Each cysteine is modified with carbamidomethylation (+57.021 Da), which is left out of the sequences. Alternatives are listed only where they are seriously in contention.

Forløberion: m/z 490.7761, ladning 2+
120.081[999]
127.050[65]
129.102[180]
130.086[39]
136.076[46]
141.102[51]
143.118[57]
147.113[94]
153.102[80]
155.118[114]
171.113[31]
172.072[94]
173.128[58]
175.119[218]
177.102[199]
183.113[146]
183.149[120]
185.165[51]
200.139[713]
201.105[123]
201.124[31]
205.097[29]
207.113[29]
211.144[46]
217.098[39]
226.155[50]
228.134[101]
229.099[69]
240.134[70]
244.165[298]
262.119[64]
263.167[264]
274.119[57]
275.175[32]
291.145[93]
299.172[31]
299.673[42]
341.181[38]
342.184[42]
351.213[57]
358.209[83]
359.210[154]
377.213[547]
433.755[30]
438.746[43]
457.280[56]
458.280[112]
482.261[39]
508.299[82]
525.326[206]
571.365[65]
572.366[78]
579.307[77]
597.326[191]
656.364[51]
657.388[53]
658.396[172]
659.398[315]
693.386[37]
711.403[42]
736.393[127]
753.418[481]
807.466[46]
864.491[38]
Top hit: NIPMPPRR, 99%
Mods: none
Molecular formula: C42H73N15O10S
Theoretical neutral mass: 979.5386 Da
Error: -0.9 ppm
Backbone bonds with an ion: 5 of 7
Protein's organism: Fervidobacterium pennivorans
Cleavage: one end was not made by the enzyme
Residues whose order the peaks leave open: P5-R7
Annotated peaks: 175.119 = y1 | 525.326 = y4 | 263.167 = y4²⁺ | 656.364 = y5 | 753.418 = y6 | 377.213 = y6²⁺ | 433.755 = y7²⁺ | 228.134 = b2 | 508.299 = y4-NH3 | 736.393 = y6-NH3 | 200.139 = a2 | 482.261 = parent-NH3²⁺ | 342.184 = int(IPM) | 351.213 = int(PPR) | 579.307 = int(PMPPR)

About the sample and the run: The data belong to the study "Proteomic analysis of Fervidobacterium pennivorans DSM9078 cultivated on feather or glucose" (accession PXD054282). Sample species: Fervidobacterium pennivorans DSM 9078. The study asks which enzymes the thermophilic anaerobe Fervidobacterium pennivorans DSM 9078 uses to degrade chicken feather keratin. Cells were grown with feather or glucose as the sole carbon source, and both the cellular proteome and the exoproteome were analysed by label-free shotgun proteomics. Proteins were digested with trypsin. The instrument was Orbitrap Exploris 480.